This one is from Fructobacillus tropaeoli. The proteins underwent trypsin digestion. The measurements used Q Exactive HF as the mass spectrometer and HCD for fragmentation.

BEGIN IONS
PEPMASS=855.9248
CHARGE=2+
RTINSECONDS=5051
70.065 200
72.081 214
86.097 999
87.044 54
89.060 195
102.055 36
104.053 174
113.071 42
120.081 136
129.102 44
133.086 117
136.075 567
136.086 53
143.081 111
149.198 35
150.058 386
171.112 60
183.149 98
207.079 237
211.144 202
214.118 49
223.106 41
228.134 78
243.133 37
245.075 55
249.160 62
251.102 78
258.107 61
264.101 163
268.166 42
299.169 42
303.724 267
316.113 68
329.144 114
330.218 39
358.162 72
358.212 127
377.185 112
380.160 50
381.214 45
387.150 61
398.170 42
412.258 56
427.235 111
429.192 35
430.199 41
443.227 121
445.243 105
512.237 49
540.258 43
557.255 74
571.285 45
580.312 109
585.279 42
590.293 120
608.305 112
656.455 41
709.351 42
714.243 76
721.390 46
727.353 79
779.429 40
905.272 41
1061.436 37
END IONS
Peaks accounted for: 70.065 imm. P | 72.081 imm. V | 86.097 imm. L/I | 102.055 imm. E | 104.053 imm. M | 120.081 imm. F | 136.075 imm. Y | 143.081 b(2) | 150.058 y(1) | 171.112 internal LG | 183.149 internal PL-CO | 207.079 y(2) | 211.144 internal PL | 214.118 b(3) | 223.106 internal SY-CO | 228.134 internal IGG | 243.133 internal EL | 245.075 internal DE | 251.102 internal SY | 258.107 internal AAD | 264.101 y(3) | 316.113 internal ADE | 329.144 b(4) | 358.162 internal DEL | 358.212 internal PLF | 377.185 y(4) | 380.160 internal FSY-H2O | 387.150 internal AADE | 398.170 internal FSY | 445.243 internal PLFS | 608.305 internal PLFSY | 709.351 b(8)-H2O | 721.390 internal PLFSYI
Best candidate: AAADELGVPLFSYIGGM [confident, 99%]
Mods: none
Chemical formula: C78H119N17O24S
Theoretical neutral mass: 1709.8335 Da
Bonds covered: 7 of 16
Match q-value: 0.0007
Protein match: Enolase (eno, A0A3F3HFR4)
Location: 122-138
Taxon: Fructobacillus tropaeoli
Specificity: one end was not made by the enzyme
Order not fixed by the main ion series: E5-Y13